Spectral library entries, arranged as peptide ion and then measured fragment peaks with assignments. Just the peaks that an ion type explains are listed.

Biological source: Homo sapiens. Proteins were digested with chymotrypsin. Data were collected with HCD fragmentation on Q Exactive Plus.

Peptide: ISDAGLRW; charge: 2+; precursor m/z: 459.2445
159.092	31	immonium W
173.128	343	a2
183.113	21	b2-H2O
187.070	24	DA internal
201.123	235	b2
205.098	28	y1
244.092	18	DAG internal
274.104	17	SDA internal
298.139	52	b3-H2O
316.149	70	b3
344.171	40	y2-NH3
361.198	29	y2
444.207	23	b5
474.281	43	y3
531.301	270	y4
602.340	541	y5
700.342	20	y6-NH3
713.394	17	b7
717.366	694	y6
786.385	78	y7-H2O
804.397	999	y7
Confidence: confident

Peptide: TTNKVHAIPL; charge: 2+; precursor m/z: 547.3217
110.071	39	immonium H
203.102	45	b2
229.154	999	y2
341.185	33	b6^2
376.706	47	b7^2
433.245	34	b8^2
445.239	29	b4
526.294	37	b5-H2O
544.309	53	b5
752.401	83	b7
837.489	89	a8
847.466	38	b8-H2O
865.486	274	b8
Confidence: confident